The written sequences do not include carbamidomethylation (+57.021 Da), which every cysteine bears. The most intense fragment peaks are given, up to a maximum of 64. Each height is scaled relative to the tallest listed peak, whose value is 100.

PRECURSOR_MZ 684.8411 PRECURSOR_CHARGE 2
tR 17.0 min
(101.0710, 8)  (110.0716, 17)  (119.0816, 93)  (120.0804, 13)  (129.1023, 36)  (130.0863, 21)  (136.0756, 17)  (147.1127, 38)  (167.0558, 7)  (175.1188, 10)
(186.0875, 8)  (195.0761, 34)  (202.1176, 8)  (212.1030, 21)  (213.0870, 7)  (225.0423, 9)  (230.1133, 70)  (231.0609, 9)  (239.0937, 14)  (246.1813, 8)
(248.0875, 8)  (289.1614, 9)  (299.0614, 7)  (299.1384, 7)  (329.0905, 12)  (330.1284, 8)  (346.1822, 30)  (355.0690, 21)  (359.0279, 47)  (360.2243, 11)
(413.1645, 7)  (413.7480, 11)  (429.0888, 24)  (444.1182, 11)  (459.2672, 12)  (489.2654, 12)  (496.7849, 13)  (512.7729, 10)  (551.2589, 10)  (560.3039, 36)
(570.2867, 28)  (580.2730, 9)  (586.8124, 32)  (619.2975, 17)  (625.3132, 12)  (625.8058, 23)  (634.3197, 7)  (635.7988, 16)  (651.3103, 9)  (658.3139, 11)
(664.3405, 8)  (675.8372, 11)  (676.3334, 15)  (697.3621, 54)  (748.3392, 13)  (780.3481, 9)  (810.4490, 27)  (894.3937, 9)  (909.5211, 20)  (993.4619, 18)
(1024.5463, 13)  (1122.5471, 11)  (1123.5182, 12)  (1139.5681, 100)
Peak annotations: Q immonium 101.0710; H immonium 110.0716; y(1)-H2O 129.1023; y(1)-NH3 130.0863; y(1) 147.1127; a(2) 202.1176; b(2)-H2O 212.1030; b(2)-NH3 213.0870; b(2) 230.1133; int. N(+0.98)D 231.0609; y(2) 246.1813; int. N(+0.98)DV 330.1284; y(3) 360.2243; y(4) 489.2654; y(9)++ 512.7729; y(5) 560.3039; y(10)++ 570.2867; y(11)-H2O++ 625.3132; y(11)-NH3++ 625.8058; y(11)++ 634.3197; parent-H2O++ 675.8372; parent-NH3++ 676.3334; y(6) 697.3621; y(7) 810.4490; y(8) 909.5211; y(9) 1024.5463; y(10)-NH3 1122.5471; b(10) 1123.5182; y(10) 1139.5681
Best candidate: TQN(+0.98)DVLHAENVK
Est. probability: 0.99
Close rivals: -
Molecular formula: C57H93N17O22
Precursor mass error: -0.3 ppm
Matched intensity: 53%
From protein: Radixin (RDX, P35241)
Protein positions: 545-556
Protein's organism: Homo sapiens

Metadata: Sample organism: Homo sapiens. The fragmentation method was HCD.